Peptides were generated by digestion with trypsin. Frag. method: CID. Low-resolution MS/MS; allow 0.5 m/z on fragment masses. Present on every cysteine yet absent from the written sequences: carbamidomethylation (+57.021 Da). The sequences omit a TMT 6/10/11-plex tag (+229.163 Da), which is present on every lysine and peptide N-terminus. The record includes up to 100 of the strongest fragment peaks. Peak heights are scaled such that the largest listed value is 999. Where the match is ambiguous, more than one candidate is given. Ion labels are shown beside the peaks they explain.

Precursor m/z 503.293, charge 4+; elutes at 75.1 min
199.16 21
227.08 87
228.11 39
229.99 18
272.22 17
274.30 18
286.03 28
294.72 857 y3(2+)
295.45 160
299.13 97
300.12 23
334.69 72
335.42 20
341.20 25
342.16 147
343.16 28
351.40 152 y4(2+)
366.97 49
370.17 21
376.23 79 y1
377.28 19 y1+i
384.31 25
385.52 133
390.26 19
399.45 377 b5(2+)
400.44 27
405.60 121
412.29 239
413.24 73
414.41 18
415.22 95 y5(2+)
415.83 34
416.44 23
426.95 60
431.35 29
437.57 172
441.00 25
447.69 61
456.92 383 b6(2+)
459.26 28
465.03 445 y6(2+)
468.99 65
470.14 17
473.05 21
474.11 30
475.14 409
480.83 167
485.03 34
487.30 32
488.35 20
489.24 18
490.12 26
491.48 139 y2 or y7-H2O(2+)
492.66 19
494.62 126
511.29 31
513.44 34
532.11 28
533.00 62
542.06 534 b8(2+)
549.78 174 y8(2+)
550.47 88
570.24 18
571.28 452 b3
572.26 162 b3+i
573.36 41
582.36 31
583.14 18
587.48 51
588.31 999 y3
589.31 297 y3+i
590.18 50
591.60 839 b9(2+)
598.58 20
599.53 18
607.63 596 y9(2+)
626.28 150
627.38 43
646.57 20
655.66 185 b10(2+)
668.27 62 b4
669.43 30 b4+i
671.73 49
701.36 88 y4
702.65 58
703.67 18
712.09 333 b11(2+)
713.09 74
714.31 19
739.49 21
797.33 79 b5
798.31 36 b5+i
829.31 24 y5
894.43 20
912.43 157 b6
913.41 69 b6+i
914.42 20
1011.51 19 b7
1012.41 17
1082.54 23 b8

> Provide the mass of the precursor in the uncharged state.
2009.143 Da. Working: subtract the proton mass 1.00728 from the m/z, then multiply by 4.

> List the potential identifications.
LLDPEDVAVQLPDK
Match confidence: 99%
Competing matches: none found